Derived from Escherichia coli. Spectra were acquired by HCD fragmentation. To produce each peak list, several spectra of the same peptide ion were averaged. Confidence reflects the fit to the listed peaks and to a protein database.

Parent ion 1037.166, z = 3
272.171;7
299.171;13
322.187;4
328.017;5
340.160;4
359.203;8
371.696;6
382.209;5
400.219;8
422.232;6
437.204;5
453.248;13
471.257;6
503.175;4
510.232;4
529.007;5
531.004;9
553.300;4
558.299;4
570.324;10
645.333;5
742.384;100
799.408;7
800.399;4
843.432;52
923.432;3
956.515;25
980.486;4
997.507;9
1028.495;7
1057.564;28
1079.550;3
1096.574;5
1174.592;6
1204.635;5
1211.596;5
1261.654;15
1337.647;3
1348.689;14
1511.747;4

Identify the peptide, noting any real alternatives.
NALTAVQNNAVDSGQDYSGFTLTPSAQSPR, 99%

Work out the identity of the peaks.
y(7) 742.38
y(8) 843.43
y(10) 1057.56
y(9) 956.52
y(12) 1261.65
y(13) 1348.69
b(3) 299.17
b(5)-18 453.25
b(6) 570.32
b(10) 997.51
b(4) 400.22
y(3) 359.20
y(2) 272.17
b(5) 471.26
y(7)^2+ 371.70
b(4)-18 382.21
b(11) 1096.57
y(11) 1204.64
y(6) 645.33
b(12) 1211.60
y(5) 558.30
b(6)-17 553.30
b(10)-17 980.49
y(14) 1511.75
b(11)-17 1079.55
b(14)-18 1337.65